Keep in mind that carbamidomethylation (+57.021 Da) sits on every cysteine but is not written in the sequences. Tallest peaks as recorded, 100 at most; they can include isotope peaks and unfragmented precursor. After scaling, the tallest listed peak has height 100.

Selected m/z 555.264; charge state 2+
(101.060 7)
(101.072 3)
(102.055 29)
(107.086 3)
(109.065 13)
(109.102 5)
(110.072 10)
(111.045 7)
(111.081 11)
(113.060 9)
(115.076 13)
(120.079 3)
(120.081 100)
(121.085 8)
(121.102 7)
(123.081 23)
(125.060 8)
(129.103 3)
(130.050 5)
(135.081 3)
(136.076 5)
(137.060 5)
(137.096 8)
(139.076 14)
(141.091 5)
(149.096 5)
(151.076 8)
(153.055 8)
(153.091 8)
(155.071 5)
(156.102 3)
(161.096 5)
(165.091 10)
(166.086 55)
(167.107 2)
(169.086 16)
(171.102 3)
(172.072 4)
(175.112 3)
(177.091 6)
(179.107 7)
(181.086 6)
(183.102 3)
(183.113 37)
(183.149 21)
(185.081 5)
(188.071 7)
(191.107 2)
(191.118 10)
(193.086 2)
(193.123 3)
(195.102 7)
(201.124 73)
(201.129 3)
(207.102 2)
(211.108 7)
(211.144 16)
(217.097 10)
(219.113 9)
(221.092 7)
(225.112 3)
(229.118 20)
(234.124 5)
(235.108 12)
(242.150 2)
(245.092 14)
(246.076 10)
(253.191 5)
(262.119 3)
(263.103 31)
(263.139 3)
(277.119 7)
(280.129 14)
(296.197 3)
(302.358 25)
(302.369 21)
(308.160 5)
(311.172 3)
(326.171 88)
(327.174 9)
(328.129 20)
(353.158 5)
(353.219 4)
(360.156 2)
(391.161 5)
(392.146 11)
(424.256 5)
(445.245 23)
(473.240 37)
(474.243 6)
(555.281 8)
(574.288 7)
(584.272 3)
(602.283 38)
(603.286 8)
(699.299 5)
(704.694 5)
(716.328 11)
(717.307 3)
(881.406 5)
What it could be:
1. EVPLDFENF (0.95)
Mods: none
Elemental formula: C52H72N10O17
Calculated mass: 1108.5077 Da
Neutral mass: 1108.513 Da
Specificity: one end was not made by the enzyme
What each peak is: 102.055 is a(1); 120.081 is Imm-F; 121.085 is Imm-F M+1; 166.086 is y(1); 201.124 is a(2); 211.108 is b(2)-H2O; 229.118 is b(2); 262.119 is y(2)-H2O; 263.103 is y(2)-NH3; 280.129 is y(2); 308.160 is b(3)-H2O; 326.171 is b(3); 327.174 is b(3) M+1; 391.161 is y(3)-H2O; 392.146 is y(3)-NH3; 473.240 is int PLDF; 474.243 is int PLDF M+1; 602.283 is int PLDFE; 603.286 is int PLDFE M+1; 716.328 is int PLDFEN; 881.406 is y(7)

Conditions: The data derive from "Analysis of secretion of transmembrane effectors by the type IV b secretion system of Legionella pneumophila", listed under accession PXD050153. Taxon: Legionella pneumophila. Protease used: trypsin. Fragment spectra were generated by HCD and measured on Q Exactive.